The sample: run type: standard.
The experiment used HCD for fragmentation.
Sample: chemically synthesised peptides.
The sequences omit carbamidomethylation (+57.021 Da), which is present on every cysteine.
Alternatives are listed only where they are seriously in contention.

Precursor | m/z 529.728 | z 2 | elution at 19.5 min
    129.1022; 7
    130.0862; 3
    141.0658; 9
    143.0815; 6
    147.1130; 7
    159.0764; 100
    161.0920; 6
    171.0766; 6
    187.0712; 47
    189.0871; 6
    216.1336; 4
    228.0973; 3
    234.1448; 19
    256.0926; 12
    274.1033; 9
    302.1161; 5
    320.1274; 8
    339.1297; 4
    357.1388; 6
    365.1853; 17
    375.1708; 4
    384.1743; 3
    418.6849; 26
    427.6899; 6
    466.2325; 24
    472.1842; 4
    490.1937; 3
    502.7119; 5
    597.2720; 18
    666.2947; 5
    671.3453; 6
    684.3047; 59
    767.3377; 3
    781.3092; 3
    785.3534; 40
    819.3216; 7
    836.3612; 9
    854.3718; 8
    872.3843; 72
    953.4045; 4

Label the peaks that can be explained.
147.11: y1 | 234.14: y2 | 365.19: y3 | 466.23: y4 | 597.27: y5 | 684.30: y6 | 785.35: y7 | 872.38: y8 | 187.07: b2 | 274.10: b3 | 129.10: y1-H2O | 130.09: y1-NH3 | 216.13: y2-H2O | 666.29: y6-H2O | 767.34: y7-H2O | 384.17: y7-H2O^2 | 854.37: y8-H2O | 427.69: y8-H2O^2 | 256.09: b3-H2O | 357.14: b4-H2O | 159.08: a2 | 161.09: internal ST-CO | 171.08: internal ST-H2O | 189.09: internal ST | 302.12: internal TSM-H2O | 320.13: internal TSM

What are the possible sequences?
DASTSMTMSK [0.99]